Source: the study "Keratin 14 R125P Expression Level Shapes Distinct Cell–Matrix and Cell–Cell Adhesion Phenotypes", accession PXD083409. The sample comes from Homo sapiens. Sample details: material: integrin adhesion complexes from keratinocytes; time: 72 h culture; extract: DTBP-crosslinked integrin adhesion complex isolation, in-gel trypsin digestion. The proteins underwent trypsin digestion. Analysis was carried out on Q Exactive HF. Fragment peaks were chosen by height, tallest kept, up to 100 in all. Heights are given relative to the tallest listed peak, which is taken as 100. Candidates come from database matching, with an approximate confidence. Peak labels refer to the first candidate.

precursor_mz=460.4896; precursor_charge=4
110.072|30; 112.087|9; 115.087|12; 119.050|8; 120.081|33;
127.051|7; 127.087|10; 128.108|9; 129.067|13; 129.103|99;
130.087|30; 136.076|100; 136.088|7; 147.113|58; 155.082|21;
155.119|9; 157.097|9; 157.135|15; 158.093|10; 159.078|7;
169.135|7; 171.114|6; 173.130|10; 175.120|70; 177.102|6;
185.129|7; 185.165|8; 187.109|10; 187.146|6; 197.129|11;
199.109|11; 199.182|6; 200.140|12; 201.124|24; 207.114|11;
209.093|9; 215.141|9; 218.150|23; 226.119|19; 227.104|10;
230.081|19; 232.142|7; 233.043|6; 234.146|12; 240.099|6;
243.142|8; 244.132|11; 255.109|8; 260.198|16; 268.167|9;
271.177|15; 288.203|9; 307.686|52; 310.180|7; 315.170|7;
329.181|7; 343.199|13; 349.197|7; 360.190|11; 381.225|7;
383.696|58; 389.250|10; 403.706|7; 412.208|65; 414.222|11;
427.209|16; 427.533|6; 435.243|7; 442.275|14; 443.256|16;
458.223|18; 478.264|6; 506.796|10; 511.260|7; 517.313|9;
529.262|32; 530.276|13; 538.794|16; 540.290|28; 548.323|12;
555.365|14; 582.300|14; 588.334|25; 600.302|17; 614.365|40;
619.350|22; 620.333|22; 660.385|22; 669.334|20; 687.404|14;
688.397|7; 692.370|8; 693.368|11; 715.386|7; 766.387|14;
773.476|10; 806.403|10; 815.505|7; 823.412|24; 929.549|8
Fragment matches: 136.08 immonium Y, 129.10 y1-H2O+, 147.11 y1+, 529.26 b5+, 130.09 y1-NH3+, 588.33 y5+, 201.12 y2-NH3+, 218.15 y2+, 620.33 y10++, 226.12 b2-H2O+, 458.22 b4+, 600.30 b6+, 538.79 y9++, 687.40 y6+, 530.28 y9-NH3++, 343.20 b3+, 200.14 y2-H2O+, 244.13 b2+, 506.80 y9-CH4SO++, 227.10 b2-NH3+, 929.55 y8+, 511.26 b5-H2O+, 329.18 y3-NH3+, 815.51 y7+
Shortlist: {"KDVDAAYM(ox)NKVELQAK": "99%"}
Mass error: +2.7 ppm; Explained intensity: 35%; Bond coverage: 12 of 15; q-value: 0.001